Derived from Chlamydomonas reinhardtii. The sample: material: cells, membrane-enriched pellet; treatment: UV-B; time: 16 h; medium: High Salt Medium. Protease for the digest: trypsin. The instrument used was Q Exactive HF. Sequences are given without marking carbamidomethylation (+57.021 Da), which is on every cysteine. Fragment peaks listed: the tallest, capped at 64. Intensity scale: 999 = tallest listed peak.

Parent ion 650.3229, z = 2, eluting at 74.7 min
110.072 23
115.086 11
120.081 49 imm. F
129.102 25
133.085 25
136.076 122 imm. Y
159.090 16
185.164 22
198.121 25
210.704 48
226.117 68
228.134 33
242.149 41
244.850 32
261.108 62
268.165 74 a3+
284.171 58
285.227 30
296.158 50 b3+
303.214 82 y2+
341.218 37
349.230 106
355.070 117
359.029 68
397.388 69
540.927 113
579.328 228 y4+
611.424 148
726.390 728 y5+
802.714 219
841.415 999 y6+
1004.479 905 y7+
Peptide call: [Gln->pyro-Glu]-QAIYDFFEKR - 0.99
Chemical formula: C62H86N14O17
Mass error: +1.3 ppm
Matched intensity: 70%
Bonds covered: 5 of 9
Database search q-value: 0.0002
Observed mass: 1298.631 Da
Order not fixed by the main ion series: Q1-I3, F7-E8, K9-R10